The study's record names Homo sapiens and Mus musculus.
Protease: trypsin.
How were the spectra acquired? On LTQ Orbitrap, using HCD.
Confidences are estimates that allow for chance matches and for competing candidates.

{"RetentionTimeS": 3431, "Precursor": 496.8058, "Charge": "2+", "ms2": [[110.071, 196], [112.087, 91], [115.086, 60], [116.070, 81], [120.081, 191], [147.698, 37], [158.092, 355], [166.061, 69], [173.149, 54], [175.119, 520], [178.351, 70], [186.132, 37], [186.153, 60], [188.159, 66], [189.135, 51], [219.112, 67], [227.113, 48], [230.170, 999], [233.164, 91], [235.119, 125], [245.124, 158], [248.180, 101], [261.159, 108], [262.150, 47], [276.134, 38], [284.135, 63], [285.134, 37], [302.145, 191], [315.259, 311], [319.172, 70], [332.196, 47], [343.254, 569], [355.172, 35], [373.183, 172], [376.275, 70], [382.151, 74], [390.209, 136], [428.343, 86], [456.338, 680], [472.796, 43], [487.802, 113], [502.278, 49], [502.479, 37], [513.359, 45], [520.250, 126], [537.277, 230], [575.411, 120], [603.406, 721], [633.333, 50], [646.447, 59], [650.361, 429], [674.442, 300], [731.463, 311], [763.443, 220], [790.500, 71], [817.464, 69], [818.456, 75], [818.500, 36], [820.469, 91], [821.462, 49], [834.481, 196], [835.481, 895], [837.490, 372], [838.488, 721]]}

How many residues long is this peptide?
Residues: 7.

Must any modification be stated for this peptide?
Yes. What should be reported: a TMT 6/10/11-plex tag on the N-terminus.

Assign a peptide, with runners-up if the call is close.
[+229.1629]-LLFAGSR
P(correct): 99%
Alternative assignments: nothing close

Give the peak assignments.
imm R-17 (112.087), imm F (120.081), y1-17 (158.092), y1 (175.119), int. FA (219.112), cleaved tag (230.170), int. LF-28 (233.164), y2-17 (245.124), int. LF (261.159), y2 (262.150), int. FAG (276.134), y3-17 (302.145), a1 (315.259), y3 (319.172), int. LFA (332.196), b1 (343.254), y4-17 (373.183), y4 (390.209), a2 (428.343), b2 (456.338), parent-18(2+) (487.802), y5-17 (520.250), y5 (537.277), a3 (575.411), b3 (603.406), y6-17 (633.333), a4 (646.447), y6 (650.361), b4 (674.442), b5 (731.463), a6 (790.500), b6 (818.500)

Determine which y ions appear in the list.
y1, y2, y3, y4, y5 and y6.

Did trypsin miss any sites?
No site was missed.

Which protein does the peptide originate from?
Semaphorin-4C (SEMA4C, Q9C0C4, Homo sapiens), residues 483 to 489.